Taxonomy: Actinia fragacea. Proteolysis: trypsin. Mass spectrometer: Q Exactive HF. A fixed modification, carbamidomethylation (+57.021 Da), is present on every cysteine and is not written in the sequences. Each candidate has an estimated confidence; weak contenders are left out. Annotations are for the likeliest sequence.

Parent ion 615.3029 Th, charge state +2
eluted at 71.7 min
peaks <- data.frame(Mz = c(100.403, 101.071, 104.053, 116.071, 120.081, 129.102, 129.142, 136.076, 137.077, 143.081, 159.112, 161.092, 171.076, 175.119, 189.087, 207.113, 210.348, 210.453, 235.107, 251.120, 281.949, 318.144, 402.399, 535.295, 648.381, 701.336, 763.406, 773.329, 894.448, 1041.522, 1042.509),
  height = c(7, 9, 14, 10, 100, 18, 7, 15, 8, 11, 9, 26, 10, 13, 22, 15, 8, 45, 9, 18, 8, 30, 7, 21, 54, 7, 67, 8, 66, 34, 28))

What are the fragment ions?
y1 +R at 175.119; y4 +NVF at 535.295; y5 +L at 648.381; y6 +D at 763.406; y7 +M at 894.448; y8 +F at 1041.522; b2 +TS at 189.087; b2-H2O at 171.076; b3-H2O at 318.144; a2 at 161.092; internal SF-CO at 207.113; internal SF at 235.107; immonium M at 104.053; immonium F at 120.081

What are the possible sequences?
TSFMDLNVFR (secure)

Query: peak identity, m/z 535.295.
Peak m/z 535.295 -> y4: the last 4 residues (NVFR), charge 1+.

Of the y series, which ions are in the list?
y1, y4, y5, y6, y7 and y8.